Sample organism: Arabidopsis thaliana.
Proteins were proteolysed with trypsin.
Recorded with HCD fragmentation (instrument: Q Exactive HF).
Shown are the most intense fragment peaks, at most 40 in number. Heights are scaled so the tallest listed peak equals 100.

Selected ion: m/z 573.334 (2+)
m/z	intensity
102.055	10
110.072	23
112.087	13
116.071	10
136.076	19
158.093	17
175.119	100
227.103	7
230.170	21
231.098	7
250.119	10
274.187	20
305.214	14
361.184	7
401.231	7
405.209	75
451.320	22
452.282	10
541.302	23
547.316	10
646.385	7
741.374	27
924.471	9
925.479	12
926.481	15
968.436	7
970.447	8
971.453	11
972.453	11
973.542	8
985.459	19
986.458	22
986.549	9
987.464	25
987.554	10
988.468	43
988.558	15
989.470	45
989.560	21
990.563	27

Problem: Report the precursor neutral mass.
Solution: It comes to 1144.653 Da, via (m/z − 1.00728) × 2.

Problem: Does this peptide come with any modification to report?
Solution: Yes. To report: a TMTpro tag on the N-terminus.

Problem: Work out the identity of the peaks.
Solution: 175.12 -> y1+ +R; 274.19 -> y2+ +V; 547.32 -> b2+ +(+304.21)-QN; 646.39 -> b3+ +V; 158.09 -> y1-NH3+; 102.06 -> imm(E); 112.09 -> imm(R-NH3); 305.21 -> cleaved tag

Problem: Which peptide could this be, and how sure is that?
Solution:
  (+304.21)-QNVPEVR (highly likely, 90%)